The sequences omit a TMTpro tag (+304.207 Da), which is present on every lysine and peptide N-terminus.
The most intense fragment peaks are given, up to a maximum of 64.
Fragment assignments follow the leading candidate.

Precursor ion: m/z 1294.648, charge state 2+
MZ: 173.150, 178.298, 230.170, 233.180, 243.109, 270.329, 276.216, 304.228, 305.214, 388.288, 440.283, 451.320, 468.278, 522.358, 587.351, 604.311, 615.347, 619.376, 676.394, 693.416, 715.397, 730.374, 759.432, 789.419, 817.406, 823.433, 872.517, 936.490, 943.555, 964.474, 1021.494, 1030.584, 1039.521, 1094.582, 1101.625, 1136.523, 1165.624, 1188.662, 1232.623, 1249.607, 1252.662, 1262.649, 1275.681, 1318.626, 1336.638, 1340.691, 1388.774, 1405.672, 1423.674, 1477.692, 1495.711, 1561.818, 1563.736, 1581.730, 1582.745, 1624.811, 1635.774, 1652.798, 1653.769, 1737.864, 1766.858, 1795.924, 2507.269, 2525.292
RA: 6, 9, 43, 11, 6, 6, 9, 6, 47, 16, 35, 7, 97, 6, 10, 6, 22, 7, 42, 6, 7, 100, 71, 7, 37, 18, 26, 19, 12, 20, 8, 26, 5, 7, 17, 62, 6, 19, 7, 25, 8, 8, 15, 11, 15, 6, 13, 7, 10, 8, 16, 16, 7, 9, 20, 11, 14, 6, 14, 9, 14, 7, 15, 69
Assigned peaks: none made
First choice: unknown

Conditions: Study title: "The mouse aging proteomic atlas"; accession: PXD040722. Organism(s): Mus musculus. Sample conditions: strain: C57BL/6J; genotype: wild type; mixed in run: ages 6, 15, 24 and 30 months. Protease used: trypsin. Analysis was carried out on Orbitrap Fusion Lumos.